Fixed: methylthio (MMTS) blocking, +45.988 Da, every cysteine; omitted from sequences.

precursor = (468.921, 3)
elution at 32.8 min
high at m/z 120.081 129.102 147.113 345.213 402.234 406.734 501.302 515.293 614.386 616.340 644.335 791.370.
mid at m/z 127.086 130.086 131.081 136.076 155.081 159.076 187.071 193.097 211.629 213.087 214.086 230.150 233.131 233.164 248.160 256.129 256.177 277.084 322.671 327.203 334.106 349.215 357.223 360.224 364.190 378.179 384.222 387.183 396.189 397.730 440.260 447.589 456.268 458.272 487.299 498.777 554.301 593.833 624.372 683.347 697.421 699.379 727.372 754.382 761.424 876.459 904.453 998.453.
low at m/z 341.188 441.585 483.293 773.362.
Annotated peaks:
y1 +K	147.113
y2 +T	248.160
y3 +P	345.213
y4 +G	402.234
y5 +V	501.302
y6 +I	614.386
y7 +M(ox)	761.424
b2 +RV	256.177
b3 +T	357.223
b4 +T	458.272
b5 +G	515.293
b6 +E	644.335
b6²⁺	322.671
b7 +M(ox)	791.370
b7²⁺	396.189
b8 +I	904.453
y1-H2O	129.102
y1-NH3	130.086
y2-H2O	230.150
y3-H2O	327.203
y4-H2O	384.222
y5-H2O	483.293
y7-CH4SO	697.421
b2-NH3²⁺	120.081
b4-H2O	440.260
b7-CH4SO	727.372
b7-H2O	773.362
b7-H2O²⁺	387.183
a5	487.299
a6	616.340
a8	876.459
precursor-CH4SO³⁺	447.589
internal-GP-CO	127.086
internal-TG-CO	131.081
internal-GP	155.081
internal-TG	159.076
internal-GE	187.071
internal-GPT	256.129
internal-EM(ox)	277.084
internal-GEM(ox)	334.106
Peptide matches: {"RVTTGEM(ox)IVGPTK": "99%"}
Elemental formula: C59H105N17O20S; Monoisotopic mass: 1403.7443 Da; Cleavages seen: 11 of 12; Source protein: ABC transporter domain-containing protein (Mp_4g05490, A0AAF6B6N5); Protein positions: 370-382

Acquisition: The origin of the sample is Marchantia polymorpha. The peptides result from digestion with trypsin. The mass spectrometer used was Orbitrap Exploris 480, with HCD as the fragmentation method.